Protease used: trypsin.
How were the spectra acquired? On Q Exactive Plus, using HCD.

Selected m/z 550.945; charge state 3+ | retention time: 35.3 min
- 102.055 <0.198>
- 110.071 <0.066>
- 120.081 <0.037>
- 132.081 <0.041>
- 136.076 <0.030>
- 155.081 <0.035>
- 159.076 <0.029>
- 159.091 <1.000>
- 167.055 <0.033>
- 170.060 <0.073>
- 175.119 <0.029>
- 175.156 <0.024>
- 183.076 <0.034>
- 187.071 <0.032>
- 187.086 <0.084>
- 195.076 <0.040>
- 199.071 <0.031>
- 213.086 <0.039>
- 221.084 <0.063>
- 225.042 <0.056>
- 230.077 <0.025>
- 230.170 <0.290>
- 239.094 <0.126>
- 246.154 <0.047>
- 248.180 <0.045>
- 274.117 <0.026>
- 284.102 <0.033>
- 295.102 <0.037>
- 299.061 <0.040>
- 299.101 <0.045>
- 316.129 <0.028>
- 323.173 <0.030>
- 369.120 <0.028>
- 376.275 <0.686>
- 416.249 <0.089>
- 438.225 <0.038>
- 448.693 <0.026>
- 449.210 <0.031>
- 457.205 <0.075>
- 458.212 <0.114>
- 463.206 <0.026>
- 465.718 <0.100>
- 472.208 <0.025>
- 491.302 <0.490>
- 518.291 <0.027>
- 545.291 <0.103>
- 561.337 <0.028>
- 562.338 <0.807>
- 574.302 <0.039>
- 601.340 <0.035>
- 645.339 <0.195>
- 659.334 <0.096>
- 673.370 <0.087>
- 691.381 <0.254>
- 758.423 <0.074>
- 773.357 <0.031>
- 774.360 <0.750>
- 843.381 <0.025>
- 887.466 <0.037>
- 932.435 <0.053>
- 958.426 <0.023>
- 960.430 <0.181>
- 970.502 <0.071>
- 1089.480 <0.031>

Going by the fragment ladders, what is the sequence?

The neutral mass is 1649.813 Da for the 3+ precursor at m/z 550.945.

We read the y series from the C-terminus, starting from water plus a proton (19.018):
y1 376.275: +357.257 = K(+229.16)
y2 491.302: +115.027 = D
y3 562.338: +71.036 = A
y4 691.381: +129.043 = E
Step from the last y ion to MH+: 959.44 = a gap, not read here

b series, N-terminal residue first, counted from a proton (1.007):
b1 416.249: +415.242 = W with the terminal +229.16
b2 545.291: +129.042 = E
b3 659.334: +114.043 = N
b4 774.360: +115.026 = D
b5 960.430: +186.070 = W
b6 1089.480: +129.050 = E
From the final b ion to the full peptide (MH+, water subtracted): 543.33 = a gap consistent with K(+229.16) + W

Spectrum assigned to (tmt)-WENDWEADK(tmt) (calc. 1649.809 Da).

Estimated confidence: 0.99
Interpreted peaks:
376.275	y1
491.302	y2
246.154	y2²⁺
562.338	y3
691.381	y4
416.249	b1
545.291	b2
659.334	b3
774.360	b4
960.430	b5
1089.480	b6
673.370	y4-H2O
159.076	internal AD-CO
187.071	internal AD
230.077	internal ND
316.129	internal WE
102.055	imm E
159.091	imm W
230.170	intact tag